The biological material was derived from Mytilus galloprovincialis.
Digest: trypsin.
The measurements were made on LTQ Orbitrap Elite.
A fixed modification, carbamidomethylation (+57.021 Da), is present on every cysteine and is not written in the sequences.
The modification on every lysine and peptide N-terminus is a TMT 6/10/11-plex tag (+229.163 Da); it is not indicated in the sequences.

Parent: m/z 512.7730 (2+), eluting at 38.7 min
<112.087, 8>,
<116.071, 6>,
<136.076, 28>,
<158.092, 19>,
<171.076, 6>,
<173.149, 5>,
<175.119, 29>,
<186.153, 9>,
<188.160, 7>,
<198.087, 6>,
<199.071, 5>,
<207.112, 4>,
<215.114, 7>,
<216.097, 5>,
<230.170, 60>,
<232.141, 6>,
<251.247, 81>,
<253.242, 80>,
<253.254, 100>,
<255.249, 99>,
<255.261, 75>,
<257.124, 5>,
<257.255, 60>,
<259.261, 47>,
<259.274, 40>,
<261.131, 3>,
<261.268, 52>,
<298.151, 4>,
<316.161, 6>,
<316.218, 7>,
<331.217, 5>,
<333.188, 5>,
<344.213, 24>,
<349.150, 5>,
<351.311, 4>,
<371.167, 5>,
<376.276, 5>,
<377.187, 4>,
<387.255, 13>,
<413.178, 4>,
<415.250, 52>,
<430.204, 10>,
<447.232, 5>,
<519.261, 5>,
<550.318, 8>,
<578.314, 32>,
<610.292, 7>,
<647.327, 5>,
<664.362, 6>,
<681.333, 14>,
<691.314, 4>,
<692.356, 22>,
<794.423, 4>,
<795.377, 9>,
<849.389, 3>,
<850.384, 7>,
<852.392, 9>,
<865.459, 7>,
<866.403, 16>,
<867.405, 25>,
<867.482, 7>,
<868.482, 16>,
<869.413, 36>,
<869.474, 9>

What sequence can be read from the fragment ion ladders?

The 2+ precursor ion, m/z 512.7730, has neutral mass 1023.531 Da.

y ions, from the C-terminus, starting at water plus a proton (19.018):
y1 175.119: +156.101 = R
y2 232.141: +57.022 = G
y3 333.188: +101.047 = T
y4 447.232: +114.044 = N
y5 610.292: +163.060 = Y
y6 681.333: +71.041 = A
What is left from the last y ion to MH+: 343.21 = N with the terminal +229.16

b series, N-terminal end first, starting from the mass of a proton (1.007):
b1 344.213: +343.206 = N with the terminal +229.16
b2 415.250: +71.037 = A
b3 578.314: +163.064 = Y
b4 692.356: +114.042 = N
(MH+ - H2O) less the final b ion: 314.17 = unidentified residues

The peptide in the match is NAYNTGR, at 1023.530 Da by calculation.

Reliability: high, 99%
What each peak is:
y1: 175.119
y2: 232.141
y3: 333.188
y4: 447.232
y5: 610.292
y6: 681.333
b1: 344.213
b2: 415.250
b3: 578.314
b4: 692.356
y1-17: 158.092
y2-17: 215.114
y3-17: 316.161
y4-17: 430.204
a1: 316.218
a2: 387.255
a3: 550.318
a4: 664.362
internal-AYN: 349.150
imm R-17: 112.087
imm Y: 136.076
tag ion: 230.170